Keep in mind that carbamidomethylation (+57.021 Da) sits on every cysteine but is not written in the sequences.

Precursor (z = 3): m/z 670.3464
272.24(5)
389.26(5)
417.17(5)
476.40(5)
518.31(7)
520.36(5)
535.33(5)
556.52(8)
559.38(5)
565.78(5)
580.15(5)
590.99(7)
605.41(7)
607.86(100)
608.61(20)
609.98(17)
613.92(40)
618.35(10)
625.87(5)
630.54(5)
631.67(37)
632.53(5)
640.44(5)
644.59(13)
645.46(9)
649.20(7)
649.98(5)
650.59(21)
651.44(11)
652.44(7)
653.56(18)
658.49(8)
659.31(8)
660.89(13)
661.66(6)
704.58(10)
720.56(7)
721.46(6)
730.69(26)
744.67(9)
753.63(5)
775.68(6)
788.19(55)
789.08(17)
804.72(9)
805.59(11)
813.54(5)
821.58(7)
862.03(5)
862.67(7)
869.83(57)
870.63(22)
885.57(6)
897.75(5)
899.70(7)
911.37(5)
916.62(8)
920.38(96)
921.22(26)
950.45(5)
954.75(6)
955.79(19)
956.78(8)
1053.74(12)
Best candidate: VATYDLKPQMSAVEITDK (99%)
Modifications: none; Calculated mass: 2008.0187 Da; Explained intensity: 52%; Bond coverage: 9 of 17; From protein: 2,3-bisphosphoglycerate-independent phosphoglycerate mutase (gpmI, Q6MSF0); Location: 382-399; Measured neutral mass: 2008.017 Da
Ion assignments: b3 at 272.24; b4-H2O at 417.17; y4 at 476.40; y5 at 605.41; y16-H2O+++ at 607.86; y11++ at 609.98; y16+++ at 613.92; b12-H2O++ at 644.59; b12++ at 653.56; y6 at 704.58; y13++ at 730.69; y14++ at 788.19; y15++ at 869.83; y16++ at 920.38; y17++ at 955.79

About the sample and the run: Species listed for the study: Mycoplasmoides genitalium G37 and Mycoplasma mycoides subsp. capri str. GM12. Conditions of this sample: strain: JCVI-Syn3A; material: membrane-enriched cell fraction; genotype: synthetic minimal genome; medium: SP4 medium with 3 mg/mL maltose; time: stationary phase; extract: trypsin/Lys-C digest, C18 cleanup. The proteins underwent trypsin digestion. Instrument = LTQ Orbitrap Velos Pro. MS2 resolution: low (0.5 m/z tolerance).